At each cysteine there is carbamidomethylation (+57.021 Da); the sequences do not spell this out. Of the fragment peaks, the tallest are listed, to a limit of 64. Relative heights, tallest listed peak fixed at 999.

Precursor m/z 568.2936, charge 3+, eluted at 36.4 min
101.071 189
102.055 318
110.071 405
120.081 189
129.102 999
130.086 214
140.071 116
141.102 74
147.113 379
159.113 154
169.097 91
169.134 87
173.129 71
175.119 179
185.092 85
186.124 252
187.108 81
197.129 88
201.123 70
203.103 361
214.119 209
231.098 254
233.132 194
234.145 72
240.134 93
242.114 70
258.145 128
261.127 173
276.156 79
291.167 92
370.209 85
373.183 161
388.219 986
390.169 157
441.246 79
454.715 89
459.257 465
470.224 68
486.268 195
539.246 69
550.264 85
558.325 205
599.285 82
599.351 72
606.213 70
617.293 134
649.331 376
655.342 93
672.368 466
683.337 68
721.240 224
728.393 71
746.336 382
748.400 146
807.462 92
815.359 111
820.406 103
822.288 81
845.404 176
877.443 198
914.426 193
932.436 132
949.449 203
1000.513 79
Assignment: [Gln->pyro-Glu]-QTEKFEVSVNVAPGSK (prob. 99%)
Formula: C75H119N19O26
Calculated mass: 1701.8574 Da
Error: +0.9 ppm
Matched intensity: 69%
Bond coverage: 12 of 15
Source protein: Inter alpha-trypsin inhibitor, heavy chain 4 (Itih4, A6X935)
Location: 124-139
Precursor neutral mass: 1701.859 Da
Order taken from the database: Q1-K4
Marked peaks: 101.071 immonium Q, 102.055 immonium E, 120.081 immonium F, 129.102 y1-H2O, 130.086 y1-NH3, 141.102 internal AP-CO, 147.113 y1, 159.113 internal VS-CO, 169.097 internal AP, 185.092 a2, 186.124 internal VN-CO, 187.108 internal VS, 203.103 internal TE-CO, 214.119 internal VN, 231.098 internal TE, 234.145 y2, 240.134 internal EK-H2O, 242.114 internal PGS, 258.145 internal EK, 291.167 y3, 370.209 y4-H2O, 388.219 y4, 441.246 y5-H2O, 459.257 y5, 470.224 b4, 558.325 y6, 599.285 b5-H2O, 617.293 b5, 649.331 b12-H2O²⁺, 655.342 y7-NH3, 672.368 y7, 746.336 b6, 845.404 b7, 914.426 b8-H2O, 932.436 b8

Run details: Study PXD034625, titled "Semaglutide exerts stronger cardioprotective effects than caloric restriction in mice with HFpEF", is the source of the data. The sample analysed here came from Mus musculus. Conditions of this sample: material: blood plasma. For digestion, trypsin was used. Acquired with HCD fragmentation.